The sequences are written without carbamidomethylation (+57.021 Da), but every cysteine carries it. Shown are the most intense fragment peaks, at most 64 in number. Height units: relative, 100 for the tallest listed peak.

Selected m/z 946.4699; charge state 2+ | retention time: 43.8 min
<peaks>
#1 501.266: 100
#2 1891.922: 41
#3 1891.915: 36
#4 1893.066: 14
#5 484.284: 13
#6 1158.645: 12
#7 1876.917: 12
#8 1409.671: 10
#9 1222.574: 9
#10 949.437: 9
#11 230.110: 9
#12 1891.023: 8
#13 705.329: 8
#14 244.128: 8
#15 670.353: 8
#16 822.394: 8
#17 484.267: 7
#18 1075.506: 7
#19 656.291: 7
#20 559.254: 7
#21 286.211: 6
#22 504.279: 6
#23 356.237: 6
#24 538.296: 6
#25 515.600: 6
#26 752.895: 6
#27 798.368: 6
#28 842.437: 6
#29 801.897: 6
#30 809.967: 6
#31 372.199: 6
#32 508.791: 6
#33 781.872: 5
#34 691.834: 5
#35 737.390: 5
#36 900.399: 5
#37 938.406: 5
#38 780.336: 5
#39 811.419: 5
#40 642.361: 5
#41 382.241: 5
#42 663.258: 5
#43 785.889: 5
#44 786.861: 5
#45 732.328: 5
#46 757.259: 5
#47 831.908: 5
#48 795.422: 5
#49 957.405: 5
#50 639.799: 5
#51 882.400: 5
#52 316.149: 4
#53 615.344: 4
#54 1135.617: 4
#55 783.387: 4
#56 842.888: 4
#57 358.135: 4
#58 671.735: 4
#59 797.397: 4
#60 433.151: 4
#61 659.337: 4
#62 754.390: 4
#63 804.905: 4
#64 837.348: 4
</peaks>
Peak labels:
- a3, 230.110
- y3-NH3, 316.149
- y5, 501.266
- a6, 642.361
- b6, 670.353
- y10, 1075.506
- y11, 1222.574
- prec, 1891.922
Interpretation: EGALIWFDQM[+15.9949]AIPADAK [0.90]
Modified residues: oxidation on M10
Chemical formula: C86H130N20O26S
Calculated monoisotopic mass: 1890.9186 Da
Mass error: +3.5 ppm
Share of listed intensity explained: 33%
Backbone bonds with an ion: 3 of 16
Taxon: Brucella abortus
Precursor neutral mass: 1890.925 Da

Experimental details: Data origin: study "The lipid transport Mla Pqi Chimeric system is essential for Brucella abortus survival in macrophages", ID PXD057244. The sample is from Brucella abortus. Conditions of this sample: material: cell lysate; extract: Strep-tag affinity pull-down of MpcA (MagStrep XT beads). Protease used: trypsin. What were the spectra measured on? timsTOF Pro.